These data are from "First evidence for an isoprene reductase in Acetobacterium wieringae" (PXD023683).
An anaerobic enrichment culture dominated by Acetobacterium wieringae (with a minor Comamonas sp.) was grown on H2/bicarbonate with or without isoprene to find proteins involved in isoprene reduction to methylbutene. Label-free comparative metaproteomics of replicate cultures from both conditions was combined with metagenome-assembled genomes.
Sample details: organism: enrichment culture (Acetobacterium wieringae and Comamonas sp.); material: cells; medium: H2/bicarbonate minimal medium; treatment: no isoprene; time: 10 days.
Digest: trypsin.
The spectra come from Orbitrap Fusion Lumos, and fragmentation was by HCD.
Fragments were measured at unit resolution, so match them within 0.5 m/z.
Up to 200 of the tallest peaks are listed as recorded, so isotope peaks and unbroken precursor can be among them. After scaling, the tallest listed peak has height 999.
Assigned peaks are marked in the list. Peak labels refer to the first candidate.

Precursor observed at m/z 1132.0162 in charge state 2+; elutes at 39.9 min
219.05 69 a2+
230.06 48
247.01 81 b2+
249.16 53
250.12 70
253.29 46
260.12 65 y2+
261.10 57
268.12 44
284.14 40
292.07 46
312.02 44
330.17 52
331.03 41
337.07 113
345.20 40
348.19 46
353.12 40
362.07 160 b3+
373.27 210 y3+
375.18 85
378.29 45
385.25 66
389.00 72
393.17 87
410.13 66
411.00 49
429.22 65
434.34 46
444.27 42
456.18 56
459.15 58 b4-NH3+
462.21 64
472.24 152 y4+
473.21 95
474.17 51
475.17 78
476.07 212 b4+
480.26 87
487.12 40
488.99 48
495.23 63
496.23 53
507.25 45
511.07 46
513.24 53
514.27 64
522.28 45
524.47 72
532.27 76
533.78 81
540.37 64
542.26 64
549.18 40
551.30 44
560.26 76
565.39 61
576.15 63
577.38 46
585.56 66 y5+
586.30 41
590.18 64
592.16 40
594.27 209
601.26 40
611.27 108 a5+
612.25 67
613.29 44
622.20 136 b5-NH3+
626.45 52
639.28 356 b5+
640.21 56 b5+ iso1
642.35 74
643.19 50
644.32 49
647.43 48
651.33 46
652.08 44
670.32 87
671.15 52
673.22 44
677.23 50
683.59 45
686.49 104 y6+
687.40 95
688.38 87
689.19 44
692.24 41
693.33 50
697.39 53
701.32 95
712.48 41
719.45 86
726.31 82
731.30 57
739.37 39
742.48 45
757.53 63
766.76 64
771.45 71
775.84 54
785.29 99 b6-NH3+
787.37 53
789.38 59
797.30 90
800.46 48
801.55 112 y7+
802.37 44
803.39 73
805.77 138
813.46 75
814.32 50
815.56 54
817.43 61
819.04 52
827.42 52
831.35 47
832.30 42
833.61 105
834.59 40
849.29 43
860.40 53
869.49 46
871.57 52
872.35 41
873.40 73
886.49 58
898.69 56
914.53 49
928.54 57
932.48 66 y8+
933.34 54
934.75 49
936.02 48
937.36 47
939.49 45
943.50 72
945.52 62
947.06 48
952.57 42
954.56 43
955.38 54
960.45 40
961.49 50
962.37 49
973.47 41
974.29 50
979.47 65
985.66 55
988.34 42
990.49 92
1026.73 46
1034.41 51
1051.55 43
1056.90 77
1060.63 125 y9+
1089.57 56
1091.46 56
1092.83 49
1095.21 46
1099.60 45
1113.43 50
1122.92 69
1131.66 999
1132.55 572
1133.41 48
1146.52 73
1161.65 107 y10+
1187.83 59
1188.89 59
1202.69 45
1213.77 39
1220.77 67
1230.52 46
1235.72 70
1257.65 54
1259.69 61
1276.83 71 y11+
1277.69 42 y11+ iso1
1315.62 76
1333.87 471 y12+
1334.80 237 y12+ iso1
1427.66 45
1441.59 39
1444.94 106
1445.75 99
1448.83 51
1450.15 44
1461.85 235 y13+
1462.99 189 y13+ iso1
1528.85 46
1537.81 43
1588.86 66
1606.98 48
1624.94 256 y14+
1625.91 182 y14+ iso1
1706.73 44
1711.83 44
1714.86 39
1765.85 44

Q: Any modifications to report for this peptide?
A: Nope.

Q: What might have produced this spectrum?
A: DMDNYYQGDTQMDTLVLLK 99%

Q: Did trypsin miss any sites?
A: It has none.